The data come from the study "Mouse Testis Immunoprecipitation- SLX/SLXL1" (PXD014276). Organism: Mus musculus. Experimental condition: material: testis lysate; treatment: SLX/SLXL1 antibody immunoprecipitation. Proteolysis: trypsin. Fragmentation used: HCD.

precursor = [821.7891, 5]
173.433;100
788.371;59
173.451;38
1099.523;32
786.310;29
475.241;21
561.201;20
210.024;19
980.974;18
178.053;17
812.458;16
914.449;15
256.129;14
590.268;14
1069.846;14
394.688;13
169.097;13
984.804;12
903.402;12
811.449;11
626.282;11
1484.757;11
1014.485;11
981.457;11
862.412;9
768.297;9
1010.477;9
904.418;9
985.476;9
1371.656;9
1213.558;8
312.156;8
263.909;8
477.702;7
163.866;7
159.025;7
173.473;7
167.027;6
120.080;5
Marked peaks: int(PAS) 256.129; int(PVD) 312.156; y(7)^2 394.688; y(4) 475.241; b(5) 561.201; y(5) 590.268; b(7)-H2O 768.297; b(7) 786.310; y(7) 788.371; y(8) 903.402; y(10) 1099.523
Sequence: LC(+57.02)DDGPQLPASPNPTTTAHLSSHSHPSSIPVDPTDWGGR, uncertain, 60%